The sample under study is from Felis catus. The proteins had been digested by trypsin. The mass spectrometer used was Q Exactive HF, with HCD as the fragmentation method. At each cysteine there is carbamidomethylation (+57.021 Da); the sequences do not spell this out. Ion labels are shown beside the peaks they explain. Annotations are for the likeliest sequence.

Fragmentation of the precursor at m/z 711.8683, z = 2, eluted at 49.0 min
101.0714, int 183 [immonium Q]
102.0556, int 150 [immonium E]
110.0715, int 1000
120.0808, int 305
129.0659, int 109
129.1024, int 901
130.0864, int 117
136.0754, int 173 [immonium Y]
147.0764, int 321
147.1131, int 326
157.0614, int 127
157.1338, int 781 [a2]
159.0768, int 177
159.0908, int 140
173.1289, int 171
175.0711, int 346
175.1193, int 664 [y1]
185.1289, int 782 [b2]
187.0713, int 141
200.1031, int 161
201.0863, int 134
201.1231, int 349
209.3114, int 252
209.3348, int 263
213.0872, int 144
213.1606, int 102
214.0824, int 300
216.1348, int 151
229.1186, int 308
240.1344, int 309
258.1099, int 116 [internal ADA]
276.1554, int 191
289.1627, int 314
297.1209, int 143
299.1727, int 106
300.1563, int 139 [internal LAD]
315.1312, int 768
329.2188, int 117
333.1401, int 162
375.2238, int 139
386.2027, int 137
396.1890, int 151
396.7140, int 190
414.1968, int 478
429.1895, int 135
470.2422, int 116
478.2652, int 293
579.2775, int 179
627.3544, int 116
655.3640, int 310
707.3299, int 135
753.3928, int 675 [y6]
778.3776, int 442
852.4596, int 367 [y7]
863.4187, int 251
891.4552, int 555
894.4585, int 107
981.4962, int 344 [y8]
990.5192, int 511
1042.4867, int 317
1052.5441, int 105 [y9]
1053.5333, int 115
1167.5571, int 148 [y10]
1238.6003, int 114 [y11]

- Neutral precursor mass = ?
  1421.722 Da, obtained as 2 × (m/z − 1.00728).

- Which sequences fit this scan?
  ALADAEVSYTVQR
ID confidence: very strong
Other possibilities: none close

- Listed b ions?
  b2.

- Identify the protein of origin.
  Thimet oligopeptidase (THOP1, A0ABI7YAK7), residues 67 to 79.

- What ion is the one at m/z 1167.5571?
  The signal at m/z 1167.5571 is annotated y10: the last 10 residues (DAEVSYTVQR), charge 1+.

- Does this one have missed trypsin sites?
  No missed sites.